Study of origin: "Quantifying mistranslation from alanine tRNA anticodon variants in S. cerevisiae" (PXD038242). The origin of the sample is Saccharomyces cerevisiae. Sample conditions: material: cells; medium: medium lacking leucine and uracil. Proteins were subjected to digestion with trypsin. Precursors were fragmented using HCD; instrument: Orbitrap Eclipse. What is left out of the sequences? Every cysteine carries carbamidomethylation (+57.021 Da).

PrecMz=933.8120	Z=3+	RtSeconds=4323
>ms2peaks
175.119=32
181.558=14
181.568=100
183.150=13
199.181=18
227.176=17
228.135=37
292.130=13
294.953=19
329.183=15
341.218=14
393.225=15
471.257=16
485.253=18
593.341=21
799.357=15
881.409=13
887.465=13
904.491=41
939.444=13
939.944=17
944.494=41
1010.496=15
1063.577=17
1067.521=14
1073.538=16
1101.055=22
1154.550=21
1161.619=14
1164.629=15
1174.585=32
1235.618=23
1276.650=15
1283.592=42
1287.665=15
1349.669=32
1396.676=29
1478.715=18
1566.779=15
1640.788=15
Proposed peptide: VQLSGNPILGDGK[Carbamyl]SDNQNHALIFYR [30%]
Ion assignments: 175.119 is y1 +R; 485.253 is y3 +FY; 1161.619 is y9; 939.444 is y16(2+); 1101.055 is y19(2+) +PIL; 228.135 is b2 +VQ; 341.218 is b3 +L; 939.944 is y16(2+) isotope